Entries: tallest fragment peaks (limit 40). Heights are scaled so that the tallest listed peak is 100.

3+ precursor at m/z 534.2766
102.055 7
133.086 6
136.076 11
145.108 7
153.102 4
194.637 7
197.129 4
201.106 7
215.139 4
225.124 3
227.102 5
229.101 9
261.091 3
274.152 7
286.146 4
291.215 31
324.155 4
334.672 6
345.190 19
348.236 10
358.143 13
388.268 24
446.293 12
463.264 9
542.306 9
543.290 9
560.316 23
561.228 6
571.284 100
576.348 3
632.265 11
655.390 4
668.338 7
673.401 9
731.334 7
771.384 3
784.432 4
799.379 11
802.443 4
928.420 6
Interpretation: [+144.1021]-EAPEPMELDGPK[+144.1021], probability 99%
Theoretical neutral mass: 1599.8058 Da; Precursor mass error: +1.4 ppm; Intensity explained: 77%; Bonds covered: 9 of 11; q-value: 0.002; Stretches of unproven order: P3-E4, D9-G10
Peak annotations:
imm. E	102.055
whole tag	145.108
y2²⁺	194.637
int(PM-CO)	201.106
int(PE)	227.102
int(PM)	229.101
int(ME)	261.091
b1	274.152
y1	291.215
int(PEP)	324.155
b2	345.190
int(EPM)	358.143
y2	388.268
y4-H2O	542.306
y4-NH3	543.290
y4	560.316
b4	571.284
y5-H2O	655.390
b5	668.338
y5	673.401
a6	771.384
y6-H2O	784.432
b6	799.379
y6	802.443
b7	928.420

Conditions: Source species: Homo sapiens. Experimental condition: strain: HCT116; material: cells; extract: IMAC phosphopeptide enrichment; itraq mix: metastatic clone (116, 117) and non-metastatic parent clone (114, 115). Digestion: trypsin. The instrument was LTQ Orbitrap Velos.